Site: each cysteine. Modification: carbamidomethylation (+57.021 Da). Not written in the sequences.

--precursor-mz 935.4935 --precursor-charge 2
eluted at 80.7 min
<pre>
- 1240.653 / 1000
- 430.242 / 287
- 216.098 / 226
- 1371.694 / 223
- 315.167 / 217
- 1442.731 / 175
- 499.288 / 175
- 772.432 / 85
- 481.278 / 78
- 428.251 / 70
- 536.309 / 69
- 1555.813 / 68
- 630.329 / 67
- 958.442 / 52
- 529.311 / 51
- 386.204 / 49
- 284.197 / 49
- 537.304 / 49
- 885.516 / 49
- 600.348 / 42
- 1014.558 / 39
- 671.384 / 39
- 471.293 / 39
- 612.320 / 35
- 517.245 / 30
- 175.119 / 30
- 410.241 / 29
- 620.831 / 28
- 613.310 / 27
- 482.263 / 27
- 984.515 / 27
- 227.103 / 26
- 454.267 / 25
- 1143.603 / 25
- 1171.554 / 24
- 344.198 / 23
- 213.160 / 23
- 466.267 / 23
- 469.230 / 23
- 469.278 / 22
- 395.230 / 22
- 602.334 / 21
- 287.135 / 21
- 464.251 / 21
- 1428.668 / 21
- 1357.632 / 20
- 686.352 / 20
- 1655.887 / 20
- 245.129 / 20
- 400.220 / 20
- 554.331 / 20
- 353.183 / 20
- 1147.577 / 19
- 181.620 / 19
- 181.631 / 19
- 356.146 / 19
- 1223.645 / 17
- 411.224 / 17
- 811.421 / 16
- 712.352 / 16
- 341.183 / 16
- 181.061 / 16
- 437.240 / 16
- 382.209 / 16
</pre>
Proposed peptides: {"SQVLAMPEEITAAVPASR": "99%"}
PTMs: none; Monoisotopic mass: 1868.9666 Da; Matched intensity: 81%; Bond coverage: 14 of 17; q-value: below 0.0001; Neutral mass: 1868.972 Da
Annotation:
- 175.119: y1
- 213.160: VL internal
- 216.098: b2
- 227.103: PE internal
- 284.197: VLA internal
- 315.167: b3
- 356.146: PEE internal
- 410.241: b4-H2O
- 411.224: b4-NH3
- 428.251: b4
- 430.242: y4
- 469.230: PEEI internal
- 471.293: a5
- 481.278: b5-H2O
- 482.263: b5-NH3
- 499.288: b5
- 529.311: y5
- 600.348: y6
- 602.334: a6
- 612.320: b6-H2O
- 620.831: y12²⁺
- 630.329: b6
- 671.384: y7
- 686.352: y13²⁺
- 772.432: y8
- 885.516: y9
- 1014.558: y10
- 1143.603: y11
- 1240.653: y12
- 1371.694: y13
- 1442.731: y14
- 1555.813: y15

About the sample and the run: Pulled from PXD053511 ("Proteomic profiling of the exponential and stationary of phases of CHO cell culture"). The sample analysed here came from Cricetulus griseus. Proteins were digested with trypsin. Instrument: Orbitrap Eclipse; fragmentation: HCD.